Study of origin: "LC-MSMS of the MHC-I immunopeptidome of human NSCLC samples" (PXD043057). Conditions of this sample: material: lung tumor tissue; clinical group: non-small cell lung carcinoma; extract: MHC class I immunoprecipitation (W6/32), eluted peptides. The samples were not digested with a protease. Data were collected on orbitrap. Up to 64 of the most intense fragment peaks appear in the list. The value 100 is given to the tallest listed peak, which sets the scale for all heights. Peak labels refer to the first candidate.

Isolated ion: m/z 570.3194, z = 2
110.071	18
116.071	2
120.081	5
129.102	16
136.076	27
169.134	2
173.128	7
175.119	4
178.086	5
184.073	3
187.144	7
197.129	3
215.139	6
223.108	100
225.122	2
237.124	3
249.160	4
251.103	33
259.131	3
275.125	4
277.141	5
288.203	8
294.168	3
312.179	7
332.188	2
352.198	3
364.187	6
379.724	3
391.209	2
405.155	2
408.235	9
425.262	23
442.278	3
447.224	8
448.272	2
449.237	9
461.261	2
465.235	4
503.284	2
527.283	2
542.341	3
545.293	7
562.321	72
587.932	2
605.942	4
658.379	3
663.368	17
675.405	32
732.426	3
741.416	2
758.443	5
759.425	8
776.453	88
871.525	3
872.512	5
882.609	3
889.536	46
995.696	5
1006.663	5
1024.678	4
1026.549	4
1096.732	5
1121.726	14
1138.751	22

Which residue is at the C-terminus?
Leucine or isoleucine, L/I.

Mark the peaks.
288.203: y2, 425.262: y3, 562.321: y4, 675.405: y5, 776.453: y6, 889.536: y7, 251.103: b2, 364.187: b3, 465.235: b4, 408.235: y3-17, 545.293: y4-17, 658.379: y5-17, 758.443: y6-18, 759.425: y6-17, 379.724: y6-18^2+, 871.525: y7-18, 872.512: y7-17, 447.224: b4-18, 223.108: a2, 187.144: LT-28 internal, 197.129: LT-18 internal, 215.139: LT internal, 275.125: HH internal, 294.168: HR internal, 352.198: TIH internal, 110.071: H immonium, 136.076: Y immonium

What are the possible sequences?
SYLTIHHRI
Confidence in the match: confident

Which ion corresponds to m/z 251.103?
For m/z 251.103, the assignment is b2: the first 2 residues (SY), charge 1+.

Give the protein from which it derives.
RB-associated KRAB zinc finger protein (RBAK, Q9NYW8), residues 608 to 616; number of other genes with the same peptide: 1.